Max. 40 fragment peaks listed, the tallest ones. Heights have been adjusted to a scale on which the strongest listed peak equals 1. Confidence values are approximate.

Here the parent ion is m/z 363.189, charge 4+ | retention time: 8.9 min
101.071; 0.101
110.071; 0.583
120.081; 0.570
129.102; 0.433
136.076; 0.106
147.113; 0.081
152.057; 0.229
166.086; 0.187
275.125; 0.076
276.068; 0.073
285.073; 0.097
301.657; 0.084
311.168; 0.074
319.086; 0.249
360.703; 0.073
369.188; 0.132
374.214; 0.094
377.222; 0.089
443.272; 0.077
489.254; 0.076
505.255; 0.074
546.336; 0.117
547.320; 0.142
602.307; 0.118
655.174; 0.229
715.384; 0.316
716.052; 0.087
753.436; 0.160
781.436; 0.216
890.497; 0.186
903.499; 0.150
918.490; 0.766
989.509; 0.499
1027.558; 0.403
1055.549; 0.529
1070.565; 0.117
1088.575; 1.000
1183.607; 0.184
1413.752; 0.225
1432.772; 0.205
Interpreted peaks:
y1 +F 166.086
b4 547.320
b6 +PH 781.436
b7 +H 918.490
b8 +H 1055.549
b9 +Q 1183.607
a6 753.436
a7 890.497
a8 1027.558
immonium Q 101.071
immonium H 110.071
immonium F 120.081
Best match: RPRHPHHHQTF
Assignment confidence: very high
PTMs: none
Theoretical neutral mass: 1448.7286 Da
Intensity explained: 44%
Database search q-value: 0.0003
Protein match: Protein TESPA1 (TESPA1, A2RU30)

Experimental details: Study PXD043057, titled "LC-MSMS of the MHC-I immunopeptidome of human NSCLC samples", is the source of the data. Biological source: Homo sapiens. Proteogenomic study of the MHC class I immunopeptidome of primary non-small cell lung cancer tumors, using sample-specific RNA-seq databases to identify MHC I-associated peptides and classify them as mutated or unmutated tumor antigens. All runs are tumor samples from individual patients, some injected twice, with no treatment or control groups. The sample: material: lung tumor tissue; clinical group: non-small cell lung carcinoma; extract: MHC class I immunoprecipitation (W6/32), eluted peptides. The spectra come from peptides that were not subjected to protease digestion. Instrument used: orbitrap.